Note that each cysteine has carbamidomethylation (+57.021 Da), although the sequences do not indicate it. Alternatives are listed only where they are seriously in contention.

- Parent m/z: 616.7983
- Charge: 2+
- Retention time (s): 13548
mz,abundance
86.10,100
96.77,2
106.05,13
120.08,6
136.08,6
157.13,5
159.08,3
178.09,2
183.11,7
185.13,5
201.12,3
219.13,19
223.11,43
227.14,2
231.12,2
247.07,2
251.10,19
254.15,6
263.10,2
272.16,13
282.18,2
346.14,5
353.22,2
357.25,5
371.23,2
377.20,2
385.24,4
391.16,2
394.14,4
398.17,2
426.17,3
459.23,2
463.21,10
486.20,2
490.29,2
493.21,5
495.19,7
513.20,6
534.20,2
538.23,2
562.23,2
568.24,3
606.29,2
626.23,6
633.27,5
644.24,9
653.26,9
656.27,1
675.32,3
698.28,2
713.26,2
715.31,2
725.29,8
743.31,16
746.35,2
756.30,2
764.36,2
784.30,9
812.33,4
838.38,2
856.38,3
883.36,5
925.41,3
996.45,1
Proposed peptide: SYFDMVISAIS (almost certain)
Mods: none | Formula: C56H85N11O18S | Calculated monoisotopic mass: 1231.5795 Da | Mass error: +2.1 ppm | Matched intensity: 78% | Cleavages seen: 8 of 10 | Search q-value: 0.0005 | Peptide ends: one end was not made by the enzyme
Identified fragments:
Imm-L/I	86.10
a2	223.11
b2	251.10
y2	219.13
b6	743.31
y1	106.05
y3-H2O	272.16
b5	644.24
b6-H2O	725.29
b4-H2O	495.19
b5-H2O	626.23
Imm-F	120.08
b4	513.20
Imm-Y	136.08
internal AI-CO	157.13
internal DMV	346.14
internal AI	185.13
internal FDMV	493.21
internal FDM	394.14
internal ISAI	385.24
b8-H2O	925.41
internal YFD	426.17
internal SA	159.08
b7	856.38
y2-H2O	201.12
a6	715.31
y4	377.20
internal DMVI	459.23
internal DM	247.07
b7-H2O	838.38
internal MV	231.12
internal VISA	371.23
internal FD	263.10
b3	398.17
y5	490.29
b9-H2O	996.45

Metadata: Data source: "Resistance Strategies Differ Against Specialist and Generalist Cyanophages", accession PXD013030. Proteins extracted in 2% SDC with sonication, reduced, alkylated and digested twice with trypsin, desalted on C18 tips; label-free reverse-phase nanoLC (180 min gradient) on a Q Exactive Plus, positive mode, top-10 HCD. Digestion protease: trypsin. Which fragmentation method? HCD.